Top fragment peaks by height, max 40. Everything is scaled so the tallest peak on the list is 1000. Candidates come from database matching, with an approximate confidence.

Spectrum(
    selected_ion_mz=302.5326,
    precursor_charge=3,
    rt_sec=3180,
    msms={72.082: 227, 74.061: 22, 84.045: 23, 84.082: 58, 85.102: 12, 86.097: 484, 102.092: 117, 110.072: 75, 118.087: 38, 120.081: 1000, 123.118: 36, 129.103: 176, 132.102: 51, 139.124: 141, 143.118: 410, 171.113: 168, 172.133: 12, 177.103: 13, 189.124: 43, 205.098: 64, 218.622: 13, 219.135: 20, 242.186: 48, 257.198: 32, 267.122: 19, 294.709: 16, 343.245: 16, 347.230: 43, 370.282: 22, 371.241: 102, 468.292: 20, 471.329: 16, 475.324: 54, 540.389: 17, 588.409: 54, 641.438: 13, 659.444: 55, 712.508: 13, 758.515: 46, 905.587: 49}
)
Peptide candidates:
1. FGLLKKTV (99%)
PTMs: none
Calculated monoisotopic mass: 904.5746 Da
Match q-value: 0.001
Residues whose order the peaks leave open: none
Fragment assignments: imm F at 120.081, imm L/I at 86.097, int(GL-CO) at 143.118, imm V at 72.082, int(GL) at 171.113, b2+ at 205.098, imm K-NH3 at 84.082, y5+ at 588.409, y4+ at 475.324, precursor+ at 905.587, int(LK) at 242.186, y7+ at 758.515, y3+ at 347.230, y1+ at 118.087, int(KK) at 257.198, imm T at 74.061, int(LKK) at 370.282, y2+ at 219.135, int(LKKT) at 471.329, y5++ at 294.709, a2+ at 177.103

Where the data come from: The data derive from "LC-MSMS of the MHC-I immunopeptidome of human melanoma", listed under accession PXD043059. Biological source: Homo sapiens. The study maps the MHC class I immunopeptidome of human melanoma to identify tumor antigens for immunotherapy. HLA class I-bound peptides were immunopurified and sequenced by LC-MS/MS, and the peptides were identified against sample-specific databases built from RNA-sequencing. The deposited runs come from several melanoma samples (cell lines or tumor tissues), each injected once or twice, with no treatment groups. The sample: extract: MHC class I immunoprecipitated peptides. The spectra come from peptides that were not subjected to protease digestion. Instrument | orbitrap.